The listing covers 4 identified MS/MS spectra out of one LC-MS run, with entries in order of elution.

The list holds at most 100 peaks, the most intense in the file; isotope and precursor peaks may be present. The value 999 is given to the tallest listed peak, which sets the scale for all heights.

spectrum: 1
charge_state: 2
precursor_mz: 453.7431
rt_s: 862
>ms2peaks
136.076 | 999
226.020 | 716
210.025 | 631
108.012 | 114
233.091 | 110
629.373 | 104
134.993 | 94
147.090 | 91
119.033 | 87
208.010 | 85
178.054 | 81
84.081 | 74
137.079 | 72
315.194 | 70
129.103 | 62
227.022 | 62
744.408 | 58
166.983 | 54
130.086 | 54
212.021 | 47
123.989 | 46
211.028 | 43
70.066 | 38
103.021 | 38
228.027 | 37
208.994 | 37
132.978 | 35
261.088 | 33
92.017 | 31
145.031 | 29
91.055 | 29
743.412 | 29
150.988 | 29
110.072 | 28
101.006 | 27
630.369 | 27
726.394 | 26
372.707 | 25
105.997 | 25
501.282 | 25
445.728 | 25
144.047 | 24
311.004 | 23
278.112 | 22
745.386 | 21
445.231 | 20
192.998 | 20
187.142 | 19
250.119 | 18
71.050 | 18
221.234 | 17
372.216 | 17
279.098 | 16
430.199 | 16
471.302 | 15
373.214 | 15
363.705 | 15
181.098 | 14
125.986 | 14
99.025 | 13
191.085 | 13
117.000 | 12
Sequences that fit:
- YNGTRPAK (85%)
Modified residues: none | Explained intensity: 36% | Cleavages seen: 3 of 7 | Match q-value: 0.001
Fragment ions: imm(P) at 70.066; imm(K-NH3) at 84.081; y1-H2O at 129.103; y1-NH3 at 130.086; imm(Y) at 136.076; imm(Y) iso1 at 137.079; a2 at 250.119; b2-NH3 at 261.088; b2 at 278.112; y6++ at 315.194; y7-NH3++ at 363.705; y7++ at 372.216; prec-NH3++ at 445.231; y4 at 471.302; y6 at 629.373; y7-NH3 at 726.394; y7 at 743.412

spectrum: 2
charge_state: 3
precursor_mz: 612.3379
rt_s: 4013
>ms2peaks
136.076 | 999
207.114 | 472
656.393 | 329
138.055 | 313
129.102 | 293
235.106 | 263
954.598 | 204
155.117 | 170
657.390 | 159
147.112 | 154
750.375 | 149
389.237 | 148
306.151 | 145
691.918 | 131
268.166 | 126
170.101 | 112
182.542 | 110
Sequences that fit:
- YAAM(ox)VSELGLKPAVLEK (90%)
Modified residues: oxidation on M4 | Explained intensity: 73% | Cleavages seen: 6 of 16 | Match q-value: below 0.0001
Fragment ions: y1-H2O at 129.102; imm(Y) at 136.076; y1 at 147.112; a2 at 207.114; b2 at 235.106; internal-PAV at 268.166; y3 at 389.237; y6 at 656.393; y13++ at 691.918; y9 at 954.598

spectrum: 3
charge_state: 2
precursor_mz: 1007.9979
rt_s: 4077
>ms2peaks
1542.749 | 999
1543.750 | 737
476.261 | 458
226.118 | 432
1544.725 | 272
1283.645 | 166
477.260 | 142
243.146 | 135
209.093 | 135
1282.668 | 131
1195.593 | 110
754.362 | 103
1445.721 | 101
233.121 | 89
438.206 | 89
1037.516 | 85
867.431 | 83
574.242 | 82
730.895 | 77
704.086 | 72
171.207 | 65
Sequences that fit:
- ETNKPYSGTAVIYDFGPR (90%)
Modified residues: none | Explained intensity: 63% | Cleavages seen: 7 of 17 | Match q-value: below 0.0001
Fragment ions: internal-NK at 243.146; y4 at 476.261; y6 at 754.362; y7 at 867.431; y11 at 1195.593; y12 at 1282.668; y13 at 1445.721; y14 at 1542.749; y14 iso1 at 1543.750

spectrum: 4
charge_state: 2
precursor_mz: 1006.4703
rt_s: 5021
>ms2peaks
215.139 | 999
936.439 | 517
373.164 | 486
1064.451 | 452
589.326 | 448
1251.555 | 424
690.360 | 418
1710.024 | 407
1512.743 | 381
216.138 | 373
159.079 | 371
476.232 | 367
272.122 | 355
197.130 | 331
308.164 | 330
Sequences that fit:
- EITGVDFWQDMTLEEAK (90%)
Modified residues: none | Explained intensity: 47% | Cleavages seen: 4 of 16 | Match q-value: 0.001
Fragment ions: a2 at 215.139; internal-GVD at 272.122; y4 at 476.232; y5 at 589.326; y6 at 690.360; y8 at 936.439

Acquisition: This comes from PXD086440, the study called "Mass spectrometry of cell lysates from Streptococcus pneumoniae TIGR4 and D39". Species listed for the study: Streptococcus pneumoniae TIGR4 and Streptococcus pneumoniae D39. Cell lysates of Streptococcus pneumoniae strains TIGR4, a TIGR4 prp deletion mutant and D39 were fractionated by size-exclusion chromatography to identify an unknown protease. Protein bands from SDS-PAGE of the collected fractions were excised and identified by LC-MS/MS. The sample: strain: D39; genotype: wild type; material: cell lysate; extract: size-exclusion fractions 4-5, >10 kDa, SDS-PAGE band. The digest was prepared with trypsin. For these measurements the instrument was Q Exactive HF.